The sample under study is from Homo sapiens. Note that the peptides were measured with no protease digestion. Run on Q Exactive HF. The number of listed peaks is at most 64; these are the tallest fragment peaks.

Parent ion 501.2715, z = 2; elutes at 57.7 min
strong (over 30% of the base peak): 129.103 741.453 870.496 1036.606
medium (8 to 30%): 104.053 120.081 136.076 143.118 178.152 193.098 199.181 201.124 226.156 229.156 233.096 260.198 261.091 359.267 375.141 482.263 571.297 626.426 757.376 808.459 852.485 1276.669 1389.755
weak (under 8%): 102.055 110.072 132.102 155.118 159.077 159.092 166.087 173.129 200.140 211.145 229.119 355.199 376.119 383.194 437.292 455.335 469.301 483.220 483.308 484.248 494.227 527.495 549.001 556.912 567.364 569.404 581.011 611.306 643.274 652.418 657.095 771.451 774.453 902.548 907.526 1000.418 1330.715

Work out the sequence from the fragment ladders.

The neutral mass is 1000.528 Da for the 2+ precursor at m/z 501.2715.

y series | from C-terminus | start H2O + H+ (19.018):
y1 132.102: +113.084 = L/I
y2 260.198: +128.096 = K
y3 359.267: +99.069 = V
y5 569.404: +210.137 = a gap that could be L/I + P
y6 626.426: +57.022 = G
y7 741.453: +115.027 = D
y8 870.496: +129.043 = E
Subtracting the last y ion from MH+: 131.04 = M

b ladder as read from the N-terminus, with a proton (1.007) as the base:
b2 261.091: +260.084 = a gap that could be E + M
b3 376.119: +115.028 = D
b(n) 643.274: +267.155 = a gap of unknown composition
The whole peptide (MH+ - H2O) lies 340.25 above the last b ion, matching a gap of unknown composition

Partial sequence: MEDG<gap 210.137>VKL. Each L may be isoleucine.

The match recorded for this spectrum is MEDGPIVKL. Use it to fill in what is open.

Gap 210.137 -> PI (210.137)
The whole peptide comes to 1000.526 Da, against 1000.528 measured.

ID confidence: very high
Peaks accounted for: 102.055 [imm(E)] | 104.053 [imm(M)] | 132.102 [y1] | 233.096 [a2] | 260.198 [y2] | 261.091 [b2] | 359.267 [y3] | 376.119 [b3] | 383.194 [internal-DGPI] | 569.404 [y5] | 626.426 [y6] | 643.274 [b6] | 741.453 [y7] | 852.485 [y8-H2O] | 870.496 [y8]